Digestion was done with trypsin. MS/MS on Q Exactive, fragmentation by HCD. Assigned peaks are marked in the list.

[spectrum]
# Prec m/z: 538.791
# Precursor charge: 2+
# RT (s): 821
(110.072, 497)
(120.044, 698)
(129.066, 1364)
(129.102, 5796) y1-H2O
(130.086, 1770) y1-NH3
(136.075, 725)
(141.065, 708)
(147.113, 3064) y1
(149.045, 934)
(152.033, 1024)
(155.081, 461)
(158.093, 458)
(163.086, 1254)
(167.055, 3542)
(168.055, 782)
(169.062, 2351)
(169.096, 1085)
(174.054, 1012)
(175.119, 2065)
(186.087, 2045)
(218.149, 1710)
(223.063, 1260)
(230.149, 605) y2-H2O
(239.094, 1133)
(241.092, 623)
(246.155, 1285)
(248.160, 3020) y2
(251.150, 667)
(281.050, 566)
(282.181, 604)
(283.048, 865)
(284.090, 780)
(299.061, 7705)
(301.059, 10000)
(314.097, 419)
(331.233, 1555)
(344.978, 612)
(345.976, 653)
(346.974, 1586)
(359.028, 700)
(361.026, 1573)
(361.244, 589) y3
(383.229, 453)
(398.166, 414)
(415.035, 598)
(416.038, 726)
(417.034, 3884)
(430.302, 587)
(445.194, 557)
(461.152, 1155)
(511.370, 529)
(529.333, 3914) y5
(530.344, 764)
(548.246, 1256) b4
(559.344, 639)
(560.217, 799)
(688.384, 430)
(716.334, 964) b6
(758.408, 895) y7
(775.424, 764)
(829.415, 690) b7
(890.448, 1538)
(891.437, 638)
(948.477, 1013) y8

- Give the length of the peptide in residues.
  Residues: 9.

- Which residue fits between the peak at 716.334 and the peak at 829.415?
  The spacing comes out at 113.081. That corresponds to leucine or isoleucine (L/I), residue mass 113.084.

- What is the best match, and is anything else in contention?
    KW[+3.9949]NDPAITK (0.90)

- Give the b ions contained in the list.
  b4, b6 and b7.

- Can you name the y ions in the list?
  y1, y2, y3, y5, y7 and y8.

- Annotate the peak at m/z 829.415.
  m/z 829.415 represents b7, namely the first 7 residues (KWNDPAI), charge 1+.

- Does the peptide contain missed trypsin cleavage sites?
  Missed cleavages: 1; C-terminal to K1.